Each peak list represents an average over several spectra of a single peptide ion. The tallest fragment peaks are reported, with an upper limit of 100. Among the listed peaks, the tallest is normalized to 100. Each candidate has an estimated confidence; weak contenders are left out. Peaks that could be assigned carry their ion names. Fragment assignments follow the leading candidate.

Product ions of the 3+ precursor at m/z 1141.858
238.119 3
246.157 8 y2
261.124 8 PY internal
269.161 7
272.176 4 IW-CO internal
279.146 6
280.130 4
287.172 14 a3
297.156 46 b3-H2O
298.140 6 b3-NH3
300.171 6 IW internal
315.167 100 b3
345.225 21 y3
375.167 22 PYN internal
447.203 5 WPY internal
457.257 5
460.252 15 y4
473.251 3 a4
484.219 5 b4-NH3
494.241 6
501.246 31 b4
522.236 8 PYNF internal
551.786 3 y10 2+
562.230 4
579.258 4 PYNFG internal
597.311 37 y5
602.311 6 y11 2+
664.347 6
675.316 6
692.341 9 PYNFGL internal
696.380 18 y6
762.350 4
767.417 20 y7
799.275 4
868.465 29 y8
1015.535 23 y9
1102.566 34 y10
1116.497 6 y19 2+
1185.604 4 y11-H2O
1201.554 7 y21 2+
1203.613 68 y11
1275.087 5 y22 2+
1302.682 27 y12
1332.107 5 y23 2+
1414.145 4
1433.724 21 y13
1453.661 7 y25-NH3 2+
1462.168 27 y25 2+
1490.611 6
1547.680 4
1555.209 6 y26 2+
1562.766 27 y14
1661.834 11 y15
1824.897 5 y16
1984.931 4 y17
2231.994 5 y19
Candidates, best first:
#1 NSIWPYNFGLSC[Carbamidomethyl]C[Carbamidomethyl]YVEMVTSFTAVHDVAR - secure
Modifications: carbamidomethylation on C12 and carbamidomethylation on C13; Chemical formula: C153H223N39O45S3; Calculated mass: 3422.5522 Da; Explained intensity: 91%; Protein match: NADH-quinone oxidoreductase subunit B (nuoB, P0AFC7); Position in protein: 52-80; Stretches of unproven order: N1-I3, P5-Y6, G9-L10, S11-C12, A28-R29

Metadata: The sample under study is from Escherichia coli. Fragmentation by HCD.